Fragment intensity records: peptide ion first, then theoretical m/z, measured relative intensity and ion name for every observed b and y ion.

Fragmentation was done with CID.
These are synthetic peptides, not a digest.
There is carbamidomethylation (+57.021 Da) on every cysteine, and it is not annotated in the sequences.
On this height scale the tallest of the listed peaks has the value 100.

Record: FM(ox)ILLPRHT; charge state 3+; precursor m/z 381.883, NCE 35
120.066 | 15 y1; 129.066 | 1 y2++; 207.116 | 1 y3++; 255.643 | 13 y4++; 257.124 | 1 y2;
295.111 | 23 b2; 312.185 | 13 y5++; 368.727 | 14 y6++; 408.195 | 8 b3; 413.226 | 2 y3;
425.269 | 100 y7++; 444.262 | 1 b7++; 498.787 | 29 y8++; 510.278 | 44 y4; 512.792 | 17 b8++;
521.279 | 21 b4; 623.362 | 12 y5; 634.363 | 2 b5; 731.416 | 1 b6; 736.446 | 3 y6;
849.531 | 1 y7; 887.517 | 1 b7

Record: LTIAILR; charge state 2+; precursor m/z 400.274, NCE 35
175.119 | 5 y1; 215.139 | 39 b2; 288.203 | 8 y2; 293.208 | 15 y5++; 328.223 | 3 b3;
343.732 | 1 y6++; 401.287 | 1 y3; 472.324 | 44 y4; 512.344 | 4 b5; 585.408 | 100 y5;
625.428 | 2 b6; 686.456 | 7 y6

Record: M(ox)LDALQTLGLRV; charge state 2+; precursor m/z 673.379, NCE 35
261.127 | 15 b2; 274.187 | 18 y2; 376.154 | 11 b3; 387.271 | 13 y3; 393.745 | 1 y7++;
444.293 | 72 y4; 447.191 | 21 b4; 450.287 | 1 y8++; 557.377 | 26 y5; 560.275 | 36 b5;
614.840 | 100 b11++; 658.425 | 42 y6; 688.333 | 13 b6; 786.483 | 58 y7; 789.381 | 13 b7;
899.567 | 42 y8; 902.465 | 36 b8; 959.487 | 9 b9; 970.604 | 20 y9; 1072.571 | 19 b10;
1085.631 | 47 y10; 1198.715 | 2 y11

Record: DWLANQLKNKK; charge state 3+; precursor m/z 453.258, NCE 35
138.108 | 1 y2++; 147.113 | 6 y1; 195.129 | 1 y3++; 259.176 | 1 y4++; 275.208 | 4 y2;
302.114 | 28 b2; 315.719 | 1 y5++; 379.748 | 4 y6++; 389.251 | 5 y3; 415.198 | 27 b3;
436.769 | 17 y7++; 472.288 | 59 y8++; 485.261 | 2 b8++; 486.235 | 4 b4; 517.346 | 5 y4;
528.830 | 100 y9++; 542.283 | 4 b9++; 600.278 | 5 b5; 606.330 | 8 b10++; 621.870 | 6 y10++;
630.430 | 3 y5; 728.336 | 1 b6; 758.488 | 6 y6; 841.420 | 1 b7; 872.531 | 1 y7;
943.568 | 1 y8; 969.515 | 1 b8; 1083.558 | 1 b9

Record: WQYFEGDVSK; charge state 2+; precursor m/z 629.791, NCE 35
234.145 | 3 y2; 253.134 | 1 y5++; 315.145 | 32 b2; 333.213 | 4 y3; 391.190 | 1 y7++;
448.240 | 1 y4; 472.722 | 1 y8++; 478.208 | 8 b3; 505.262 | 10 y5; 536.751 | 1 y9++;
625.277 | 1 b4; 634.304 | 1 y6; 754.320 | 3 b5; 781.373 | 24 y7; 811.341 | 1 b6;
926.368 | 4 b7; 944.436 | 100 y8; 1025.436 | 2 b8; 1072.495 | 3 y9; 1112.468 | 1 b9

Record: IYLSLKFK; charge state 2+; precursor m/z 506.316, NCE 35
147.113 | 1 y1; 268.184 | 1 y4++; 277.155 | 32 b2; 294.181 | 4 y2; 311.700 | 1 y5++;
359.729 | 2 b6++; 368.242 | 5 y6++; 390.239 | 5 b3; 422.276 | 4 y3; 433.263 | 1 b7++;
449.773 | 17 y7++; 477.271 | 2 b4; 535.360 | 6 y4; 590.355 | 3 b5; 622.392 | 36 y5;
718.450 | 7 b6; 735.476 | 100 y6; 865.518 | 7 b7; 898.540 | 12 y7

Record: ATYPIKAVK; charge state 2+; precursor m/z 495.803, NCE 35
147.113 | 2 y1; 173.092 | 4 b2; 223.160 | 1 y4++; 246.181 | 1 y2; 279.702 | 1 y5++;
317.218 | 3 y3; 328.229 | 7 y6++; 336.155 | 1 b3; 337.697 | 1 b6++; 373.216 | 1 b7++;
409.760 | 100 y7++; 422.750 | 1 b8++; 433.208 | 1 b4; 445.313 | 2 y4; 460.284 | 13 y8++;
546.292 | 1 b5; 558.397 | 4 y5; 655.450 | 99 y6; 674.387 | 1 b6; 745.424 | 3 b7;
818.513 | 22 y7; 844.493 | 14 b8; 919.561 | 1 y8

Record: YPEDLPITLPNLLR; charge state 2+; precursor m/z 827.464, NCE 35
261.123 | 1 b2; 288.203 | 1 y2; 390.166 | 2 b3; 401.287 | 1 y3; 470.303 | 1 y8++;
505.193 | 8 b4; 515.330 | 1 y4; 518.829 | 1 y9++; 575.371 | 1 y10++; 612.383 | 25 y5;
618.277 | 18 b5; 697.406 | 1 y12++; 715.330 | 1 b6; 725.467 | 7 y6; 745.932 | 7 y13++;
828.414 | 1 b7; 929.461 | 2 b8; 939.599 | 4 y8; 1036.651 | 100 y9; 1042.546 | 7 b9;
1139.598 | 1 b10; 1149.735 | 9 y10; 1253.641 | 1 b11; 1264.762 | 6 y11; 1366.725 | 1 b12;
1393.805 | 4 y12; 1479.809 | 1 b13; 1490.858 | 1 y13